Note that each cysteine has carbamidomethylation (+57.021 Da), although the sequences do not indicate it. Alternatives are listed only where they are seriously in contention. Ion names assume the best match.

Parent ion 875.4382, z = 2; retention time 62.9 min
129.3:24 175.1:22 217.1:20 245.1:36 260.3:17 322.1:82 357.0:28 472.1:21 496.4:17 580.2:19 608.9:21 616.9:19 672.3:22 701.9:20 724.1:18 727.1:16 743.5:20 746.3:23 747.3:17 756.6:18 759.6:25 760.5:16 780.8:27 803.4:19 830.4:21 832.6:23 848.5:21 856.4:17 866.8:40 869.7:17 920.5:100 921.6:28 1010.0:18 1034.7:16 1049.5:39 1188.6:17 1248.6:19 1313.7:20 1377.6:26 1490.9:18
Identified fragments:
175.1  y1
322.1  y2
920.5  y7
1049.5  y8
1248.6  y10
1377.6  y11
1490.9  y12
260.3  b2
830.4  b7
1313.7  b11
866.8  precursor-H2O++
921.6  y7 isotope
Candidates, best first:
1) KMLEAQEPLCLDFR [0.99]
Formula: C76H124N20O23S2; Calculated mass: 1748.8590 Da; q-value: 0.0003; Neutral mass: 1748.862 Da; Residues whose order the peaks leave open: K1-M2, A5-Q6, P8-L11

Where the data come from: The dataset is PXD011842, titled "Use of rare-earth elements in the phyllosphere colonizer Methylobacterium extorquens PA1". Species sampled: Methylorubrum extorquens PA1. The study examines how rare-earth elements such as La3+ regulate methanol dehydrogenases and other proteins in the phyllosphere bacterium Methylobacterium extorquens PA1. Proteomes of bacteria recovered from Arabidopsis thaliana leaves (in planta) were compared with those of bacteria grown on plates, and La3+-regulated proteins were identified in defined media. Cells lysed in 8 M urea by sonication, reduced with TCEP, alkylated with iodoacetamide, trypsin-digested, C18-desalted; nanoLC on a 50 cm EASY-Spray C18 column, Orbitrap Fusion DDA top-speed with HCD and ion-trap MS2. Sample details: strain: PA1; material: bacterial cells. Protein cleavage by trypsin. Run on Orbitrap Fusion, fragmented with HCD. Low-resolution MS/MS; allow 0.5 m/z on fragment masses.